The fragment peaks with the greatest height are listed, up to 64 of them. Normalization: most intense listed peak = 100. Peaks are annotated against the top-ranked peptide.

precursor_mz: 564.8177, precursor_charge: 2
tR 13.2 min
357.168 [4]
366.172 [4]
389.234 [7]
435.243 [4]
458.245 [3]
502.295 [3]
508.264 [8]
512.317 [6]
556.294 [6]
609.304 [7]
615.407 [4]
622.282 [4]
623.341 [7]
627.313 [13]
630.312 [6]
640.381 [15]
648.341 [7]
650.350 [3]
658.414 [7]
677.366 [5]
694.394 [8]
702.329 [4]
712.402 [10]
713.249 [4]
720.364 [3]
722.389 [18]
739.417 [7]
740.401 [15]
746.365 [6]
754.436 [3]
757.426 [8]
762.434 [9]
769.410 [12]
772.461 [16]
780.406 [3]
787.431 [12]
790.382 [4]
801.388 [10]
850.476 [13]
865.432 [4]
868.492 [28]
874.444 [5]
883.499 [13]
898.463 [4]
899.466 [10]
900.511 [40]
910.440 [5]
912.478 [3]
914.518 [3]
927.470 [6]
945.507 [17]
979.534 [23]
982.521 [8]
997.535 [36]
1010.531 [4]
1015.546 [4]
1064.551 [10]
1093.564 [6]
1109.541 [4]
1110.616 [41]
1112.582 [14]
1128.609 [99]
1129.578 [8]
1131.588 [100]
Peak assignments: 389.23: y3 +KEI, 658.41: y5 +RI, 772.46: y6 +N, 900.51: y7 +Q, 357.17: b3 +EVQ, 627.31: b5 +NR, 740.40: b6 +I, 868.49: b7 +K, 997.54: b8 +E, 754.44: y6-H2O, 883.50: y7-NH3, 609.30: b5-H2O, 722.39: b6-H2O, 850.48: b7-H2O, 979.53: b8-H2O, 712.40: a6, 556.29: precursor-NH3^2, 1128.61: precursor, 512.32: internal NRIK
Best hit: EVQNRIKEI (near certain, 99%)
Mods: none
Molecular formula: C48H85N15O16
Calculated monoisotopic mass: 1127.6299 Da
Bond coverage: 7 of 8
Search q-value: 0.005
From protein: Tudor domain-containing protein 7 (TDRD7, Q8NHU6)
Protein's organism: Homo sapiens

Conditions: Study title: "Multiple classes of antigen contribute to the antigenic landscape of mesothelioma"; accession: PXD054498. The biological material was derived from Homo sapiens. Sample conditions: material: pleural effusion cells; clinical group: epithelioid malignant pleural mesothelioma; extract: HLA class I peptides (W6/32 immunoprecipitation). Enzyme: none (no digestion step). The peptides were measured on Bruker Daltonics timsTOF series.